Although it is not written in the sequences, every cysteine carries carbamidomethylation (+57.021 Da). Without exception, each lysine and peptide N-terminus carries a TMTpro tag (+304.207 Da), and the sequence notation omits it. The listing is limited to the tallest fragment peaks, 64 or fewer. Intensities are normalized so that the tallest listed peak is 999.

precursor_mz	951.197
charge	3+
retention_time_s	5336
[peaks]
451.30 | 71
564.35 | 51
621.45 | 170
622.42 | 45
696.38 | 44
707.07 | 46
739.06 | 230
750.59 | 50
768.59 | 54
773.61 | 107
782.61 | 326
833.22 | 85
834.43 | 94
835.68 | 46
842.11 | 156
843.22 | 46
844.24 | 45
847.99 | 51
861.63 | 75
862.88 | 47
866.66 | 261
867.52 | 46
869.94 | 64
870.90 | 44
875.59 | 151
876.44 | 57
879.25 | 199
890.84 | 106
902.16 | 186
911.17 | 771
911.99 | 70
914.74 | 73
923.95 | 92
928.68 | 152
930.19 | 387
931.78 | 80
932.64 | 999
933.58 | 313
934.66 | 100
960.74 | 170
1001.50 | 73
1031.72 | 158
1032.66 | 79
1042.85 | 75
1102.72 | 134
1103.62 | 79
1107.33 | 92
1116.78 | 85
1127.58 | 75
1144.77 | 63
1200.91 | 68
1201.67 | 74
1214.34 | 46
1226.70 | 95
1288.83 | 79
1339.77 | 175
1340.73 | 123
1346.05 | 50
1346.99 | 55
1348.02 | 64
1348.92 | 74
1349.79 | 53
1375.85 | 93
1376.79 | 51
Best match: M[+15.9949]MITSQDVLHSWAVPTLGLK - tentative, 60%; else MM[+15.9949]ITSQDVLHSWAVPTLGLK - speculative, 35%
Peak annotations, assuming the first: y1 at 451.30 | y2 at 564.35 | y3 at 621.45 | y3 M+1 at 622.42 | b3 at 696.38 | b10 2+ at 739.06 | b11-H2O 2+ at 773.61 | b11 2+ at 782.61 | y5 at 835.68 | b12-H2O 2+ at 866.66 | b12 2+ at 875.59 | b13-H2O 2+ at 902.16 | b13 2+ at 911.17 | y6 at 932.64 | y6 M+1 at 933.58 | b14 2+ at 960.74 | y7 at 1031.72 | y7 M+1 at 1032.66 | y8 at 1102.72 | y8 M+1 at 1103.62 | b17-H2O 2+ at 1107.33 | b7 at 1127.58 | b18 2+ at 1144.77 | y19 2+ at 1200.91 | b8 at 1226.70 | y9 at 1288.83 | b9 at 1339.77 | b9 M+1 at 1340.73 | y10 at 1375.85 | y10 M+1 at 1376.79

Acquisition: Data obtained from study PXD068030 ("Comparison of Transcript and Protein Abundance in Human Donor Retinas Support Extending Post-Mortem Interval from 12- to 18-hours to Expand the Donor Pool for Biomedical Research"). Source species: Homo sapiens. Sample details: material: retina (macular punch inferior to fovea); mixed in multiplex: post-mortem interval 12 h and 18 h, 7 donors; fraction: high pH fraction 34% acetonitrile. The proteins had been digested by trypsin. Acquisition details: instrument Orbitrap Eclipse, fragmentation CID. Fragment m/z values are accurate only to about 0.5.